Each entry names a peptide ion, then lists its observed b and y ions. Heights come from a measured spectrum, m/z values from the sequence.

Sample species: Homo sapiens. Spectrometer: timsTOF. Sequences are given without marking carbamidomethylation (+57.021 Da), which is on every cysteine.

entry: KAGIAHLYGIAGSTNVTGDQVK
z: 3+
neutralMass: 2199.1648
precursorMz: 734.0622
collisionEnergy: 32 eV
mz: [427.748, 456.259, 481.251, 489.267, 512.801, 524.767, 546.288, 548.319, 576.830, 578.341, 588.796, 620.346, 647.336, 670.870, 673.849, 691.425, 727.891, 746.404, 777.425, 811.923, 827.949, 854.488, 860.447, 911.510, 961.495, 978.003, 1024.594, 1036.542, 1105.548, 1152.652, 1176.585, 1239.684]
ab: [632, 902, 973, 496, 915, 999, 419, 889, 825, 709, 580, 509, 915, 458, 451, 284, 522, 741, 670, 516, 574, 728, 432, 741, 303, 509, 483, 458, 316, 490, 503, 277]
assignment: ["b8++", "b9++", "y9++", "y4+", "b10++", "y10++", "y5+", "b11++", "b12++", "b6+", "y12++", "b13++", "y6+", "b14++", "y14++", "b7+", "b15++", "y7+", "b16++", "y16++", "b17++", "b8+", "y8+", "b9+", "y9+", "b20++", "b10+", "y21++", "y11+", "b12+", "y12+", "b13+"]

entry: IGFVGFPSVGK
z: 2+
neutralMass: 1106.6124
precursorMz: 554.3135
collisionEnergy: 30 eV
mz: [303.203, 318.181, 390.235, 417.250, 474.271, 487.287, 621.340, 634.356, 691.377, 790.446, 805.424, 904.493, 937.514, 994.536]
ab: [176, 321, 55, 166, 147, 982, 94, 376, 999, 406, 193, 151, 98, 317]
assignment: ["y3+", "b3+", "y4+", "b4+", "b5+", "y5+", "b6+", "y6+", "y7+", "y8+", "b8+", "b9+", "y9+", "y10+"]

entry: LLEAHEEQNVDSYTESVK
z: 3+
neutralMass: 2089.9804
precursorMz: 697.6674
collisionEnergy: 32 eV
mz: [227.175, 246.181, 333.213, 363.687, 427.255, 462.256, 464.717, 475.733, 532.754, 563.304, 564.314, 582.288, 635.302, 639.802, 693.357, 726.367, 813.399, 822.399, 832.874, 868.392, 928.426, 932.913, 950.458, 989.455, 1027.494, 1064.501, 1141.537, 1163.569, 1278.596, 1365.628, 1398.638]
ab: [229, 155, 215, 244, 150, 168, 279, 205, 688, 249, 155, 343, 187, 259, 427, 308, 550, 113, 212, 264, 999, 405, 306, 212, 69, 276, 294, 128, 165, 237, 86]
assignment: ["b2+", "y2+", "y3+", "y6++", "b4+", "y4+", "y8++", "b8++", "b9++", "y5+", "b5+", "b10++", "y11++", "b11++", "b6+", "y6+", "y7+", "b7+", "y14++", "y15++", "y8+", "y16++", "b8+", "y17++", "y9+", "b9+", "y10+", "b10+", "b11+", "b12+", "y12+"]

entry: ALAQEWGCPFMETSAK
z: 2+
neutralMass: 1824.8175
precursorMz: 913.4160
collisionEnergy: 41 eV
mz: [256.166, 305.182, 384.224, 406.230, 513.267, 535.272, 666.313, 699.346, 756.367, 813.381, 910.434, 916.398, 1070.464, 1127.486, 1160.519, 1291.560, 1313.565, 1442.608, 1521.650, 1641.704]
ab: [305, 314, 358, 451, 628, 712, 340, 818, 380, 248, 999, 230, 331, 305, 141, 283, 212, 195, 239, 225]
assignment: ["b3+", "y3+", "b4+", "y4+", "b5+", "y5+", "y6+", "b6+", "b7+", "y7+", "y8+", "b8+", "y9+", "y10+", "b10+", "b11+", "y11+", "y12+", "b13+", "y14+"]

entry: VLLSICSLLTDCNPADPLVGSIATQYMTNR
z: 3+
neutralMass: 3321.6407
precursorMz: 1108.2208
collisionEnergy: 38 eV
mz: [213.160, 390.210, 521.250, 526.360, 621.301, 670.835, 684.313, 686.391, 775.903, 812.372, 886.507, 913.420, 917.462, 974.483, 984.457, 999.591, 1054.499, 1097.541, 1100.638, 1112.012, 1162.536, 1184.573, 1215.665, 1219.078, 1241.594, 1375.696]
ab: [537, 519, 617, 291, 480, 548, 896, 999, 594, 445, 388, 691, 628, 417, 514, 160, 548, 240, 417, 725, 497, 451, 417, 657, 257, 205]
assignment: ["b2+", "y3+", "y4+", "b5+", "y11++", "y12++", "y5+", "b6+", "y14++", "y6+", "b8+", "y7+", "y17++", "y18++", "y8+", "b9+", "y19++", "y9+", "b10+", "y20++", "y21++", "y10+", "b11+", "y22++", "y11+", "b12+"]

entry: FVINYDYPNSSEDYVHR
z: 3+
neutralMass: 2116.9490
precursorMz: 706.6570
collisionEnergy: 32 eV
mz: [247.144, 312.178, 345.172, 360.228, 411.246, 453.209, 474.271, 496.725, 574.310, 602.273, 637.334, 683.805, 689.337, 741.318, 752.361, 818.379, 822.850, 879.871, 905.411, 915.425, 936.413, 985.948, 992.443, 1106.486, 1203.539, 1366.602, 1429.627, 1481.629]
ab: [473, 657, 246, 405, 187, 193, 541, 423, 330, 999, 311, 595, 268, 271, 168, 165, 302, 959, 507, 215, 448, 112, 221, 370, 451, 215, 72, 180]
assignment: ["b2+", "y2+", "y5++", "b3+", "y3+", "y7++", "b4+", "y8++", "y4+", "y10++", "b5+", "y11++", "y5+", "y12++", "b6+", "y6+", "y13++", "y14++", "y7+", "b7+", "y15++", "y16++", "y8+", "y9+", "y10+", "y11+", "b12+", "y12+"]

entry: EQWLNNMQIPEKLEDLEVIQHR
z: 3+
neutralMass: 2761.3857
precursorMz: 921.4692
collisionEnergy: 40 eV
mz: [258.108, 312.178, 444.188, 447.761, 553.320, 557.272, 652.389, 671.315, 690.386, 756.369, 781.432, 785.358, 803.433, 812.911, 859.975, 894.516, 916.398, 924.005, 989.525, 1009.543, 1044.457, 1046.546, 1056.009, 1103.568, 1105.544, 1138.585, 1157.541, 1160.110, 1251.669, 1253.150, 1294.644]
ab: [285, 261, 167, 310, 244, 354, 316, 170, 102, 203, 250, 214, 999, 239, 143, 121, 343, 165, 145, 107, 118, 132, 258, 222, 299, 178, 74, 170, 189, 272, 118]
assignment: ["b2+", "y2+", "b3+", "y7++", "y4+", "b4+", "y5+", "b5+", "y11++", "b12++", "y6+", "b6+", "y13++", "b13++", "y14++", "y7+", "b7+", "y15++", "y16++", "y8+", "b8+", "y17++", "b17++", "y18++", "b18++", "y9+", "b9+", "y19++", "y10+", "y20++", "b21++"]

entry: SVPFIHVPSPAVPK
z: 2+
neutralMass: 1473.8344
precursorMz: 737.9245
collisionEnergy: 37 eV
mz: [244.166, 431.229, 695.409, 794.477, 931.536, 1044.620, 1231.683]
ab: [558, 396, 378, 999, 495, 495, 414]
assignment: ["y2+", "b4+", "y7+", "y8+", "y9+", "y10+", "b12+"]

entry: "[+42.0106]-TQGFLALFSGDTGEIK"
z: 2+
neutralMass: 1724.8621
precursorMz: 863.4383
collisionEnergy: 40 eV
mz: [272.124, 329.146, 446.261, 476.214, 589.298, 660.335, 662.336, 719.357, 773.419, 806.389, 953.457, 1066.542, 1137.579, 1250.663, 1280.616, 1397.731, 1454.753]
ab: [882, 642, 597, 625, 396, 703, 580, 368, 419, 938, 999, 474, 240, 486, 642, 251, 234]
assignment: ["b2+", "b3+", "y4+", "b4+", "b5+", "b6+", "y6+", "y7+", "b7+", "y8+", "y9+", "y10+", "y11+", "y12+", "b12+", "y13+", "y14+"]

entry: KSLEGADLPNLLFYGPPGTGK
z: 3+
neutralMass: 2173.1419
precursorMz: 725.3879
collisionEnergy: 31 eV
mz: [278.658, 307.169, 329.218, 388.701, 456.245, 459.256, 462.235, 513.267, 518.777, 556.309, 569.809, 586.320, 613.330, 626.351, 680.867, 699.885, 701.346, 737.409, 776.394, 809.927, 814.430, 858.454, 923.462, 923.473, 1025.526, 1036.546, 1138.610, 1149.630, 1251.694, 1263.673]
ab: [481, 349, 295, 299, 481, 173, 153, 266, 279, 375, 448, 186, 999, 471, 382, 355, 345, 149, 365, 249, 279, 256, 754, 498, 222, 116, 183, 116, 159, 159]
assignment: ["y6++", "y7++", "b3+", "y8++", "b9++", "y5+", "y9++", "b10++", "y10++", "y6+", "b11++", "b6+", "y7+", "b12++", "y13++", "b13++", "b7+", "y14++", "y8+", "b15++", "b8+", "b16++", "y9+", "y18++", "b10+", "y10+", "b11+", "y11+", "b12+", "y12+"]